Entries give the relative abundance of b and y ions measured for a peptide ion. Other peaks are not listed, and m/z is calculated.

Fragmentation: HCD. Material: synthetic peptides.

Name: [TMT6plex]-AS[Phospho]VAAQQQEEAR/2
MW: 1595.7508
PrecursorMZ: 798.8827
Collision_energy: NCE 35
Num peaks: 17
175.12 87 y1
246.16 100 y2
301.21 89 b1
375.20 36 y3
468.21 23 b2
504.24 12 y4
567.27 10 b3
632.30 11 y5
638.31 31 b4
709.35 12 b5
760.36 23 y6
837.41 10 b6
888.42 26 y7
959.45 35 y8
965.47 8 b7
1030.49 54 y9
1129.56 42 y10

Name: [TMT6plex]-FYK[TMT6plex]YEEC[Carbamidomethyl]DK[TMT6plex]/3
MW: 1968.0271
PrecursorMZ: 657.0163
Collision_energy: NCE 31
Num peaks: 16
376.28 82 y1
377.24 20 b1
449.28 21 b3++
491.30 9 y2
530.82 17 b4++
540.30 10 b2
595.34 49 b5++
651.33 66 y3
659.86 36 b6++
715.37 11 y7++
739.87 5 b7++
780.38 33 y4
796.91 40 y8++
797.39 100 b8++
1072.48 18 y6
1189.67 4 b5

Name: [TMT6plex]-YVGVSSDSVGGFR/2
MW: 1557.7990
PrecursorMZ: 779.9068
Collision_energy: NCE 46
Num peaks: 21
175.12 68 y1
322.19 8 y2
379.21 9 y3
393.23 100 b1
436.23 18 y4
492.30 37 b2
535.30 11 y5
549.32 74 b3
622.33 81 y6
648.39 33 b4
735.42 13 b5
737.36 6 y7
822.46 3 b6
824.39 5 y8
911.42 5 y9
937.48 23 b7
1010.49 1 y10
1024.51 6 b8
1067.51 7 y11
1166.58 4 y12
1384.69 1 b12

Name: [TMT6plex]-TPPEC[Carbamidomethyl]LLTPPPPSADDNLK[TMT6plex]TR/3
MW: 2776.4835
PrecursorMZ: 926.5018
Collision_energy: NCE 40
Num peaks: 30
175.12 14 y1
276.17 3 y2
331.22 68 b1
428.27 7 b2
430.78 21 y5++
488.29 16 y6++
545.81 1 y7++
624.84 7 y9++
633.42 6 y3
654.37 72 b4
673.37 51 y10++
721.89 98 y11++
746.51 7 y4
770.42 35 y12++
814.40 100 b5
818.95 12 y13++
860.55 65 y5
927.48 73 b6
975.58 48 y6
1040.56 28 b7
1090.61 9 y7
1141.61 12 b8
1161.64 8 y8
1248.67 15 y9
1251.67 2 b19++
1345.73 46 y10
1442.78 51 y11
1539.83 26 y12
1636.89 19 y13
1737.93 2 y14

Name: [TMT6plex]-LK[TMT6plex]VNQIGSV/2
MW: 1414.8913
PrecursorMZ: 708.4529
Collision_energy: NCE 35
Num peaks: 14
118.09 1 y1
205.12 4 y2
262.14 2 y3
343.25 6 b1
457.32 22 b4++
521.34 100 b5++
577.89 42 b6++
606.40 37 b7++
649.91 22 b8++
799.58 3 b3
913.62 7 b4
1041.68 7 b5
1073.65 3 y8
1154.77 1 b6

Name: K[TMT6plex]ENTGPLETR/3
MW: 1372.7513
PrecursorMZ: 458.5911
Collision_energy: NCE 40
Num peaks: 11
175.12 77 y1
276.17 100 y2
308.18 23 y5++
405.21 52 y3
487.31 89 b2
518.29 62 y4
601.35 54 b3
615.35 96 y5
672.37 56 y6
759.42 7 b5
773.42 9 y7

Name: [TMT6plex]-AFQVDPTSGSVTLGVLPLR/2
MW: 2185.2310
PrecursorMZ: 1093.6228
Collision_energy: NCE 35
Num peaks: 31
175.12 7 y1
301.21 24 b1
385.26 9 y3
448.28 19 b2
498.34 4 y4
576.33 36 b3
654.43 4 y6
675.40 14 b4
767.51 3 y7
790.43 71 b5
868.56 4 y8
967.63 2 y9
988.53 2 b7
1054.66 2 y10
1075.56 2 b8
1111.68 5 y11
1132.58 1 b9
1198.72 5 y12
1219.62 3 b10
1299.76 3 y13
1318.68 2 b11
1396.82 100 y14
1419.73 1 b12
1511.84 14 y15
1532.82 1 b13
1589.84 2 b14
1610.91 7 y16
1688.91 2 b15
1738.97 4 y17
1801.99 1 b16
1886.04 4 y18

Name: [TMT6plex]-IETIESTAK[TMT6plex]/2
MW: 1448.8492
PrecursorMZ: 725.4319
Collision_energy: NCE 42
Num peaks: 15
343.25 57 b1
376.28 100 y1
447.31 29 y2
472.30 86 b2
548.36 22 y3
573.34 66 b3
635.39 28 y4
686.43 26 b4
764.44 22 y5
815.47 33 b5
877.52 11 y6
902.50 17 b6
978.57 10 y7
1003.55 8 b7
1107.61 13 y8

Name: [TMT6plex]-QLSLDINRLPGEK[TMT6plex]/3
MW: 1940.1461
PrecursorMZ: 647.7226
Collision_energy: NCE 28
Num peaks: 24
330.20 12 y4++
358.23 19 b1
376.28 17 y1
464.79 2 y6++
471.31 12 b2
505.32 6 y2
521.81 4 y7++
558.34 12 b3
562.34 8 y3
578.36 100 y8++
585.35 27 b8++
635.87 4 y9++
641.89 10 b9++
659.39 69 y4
671.43 8 b4
692.41 6 y10++
735.93 13 y11++
772.48 17 y5
783.45 10 b12++
786.46 65 b5
792.47 33 y12++
899.54 8 b6
1013.58 4 b7
1583.93 2 y12

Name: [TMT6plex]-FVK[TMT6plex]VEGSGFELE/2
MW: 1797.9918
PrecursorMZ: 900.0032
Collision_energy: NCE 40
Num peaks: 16
148.06 23 y1
261.14 19 y2
377.24 51 b1
476.31 32 b2
559.85 27 b6++
603.37 50 b7++
631.88 100 b8++
705.41 73 b9++
769.93 62 b10++
826.48 8 b11++
833.56 23 b3
932.63 9 b4
1061.68 5 b5
1118.70 7 b6
1262.75 6 b8
1323.70 4 y10

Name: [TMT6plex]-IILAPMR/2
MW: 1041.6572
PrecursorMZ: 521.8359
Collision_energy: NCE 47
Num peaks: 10
175.12 100 y1
306.16 4 y2
343.25 88 b1
403.21 32 y3
456.34 95 b2
474.25 17 y4
569.42 78 b3
587.33 13 y5
640.46 47 b4
700.42 17 y6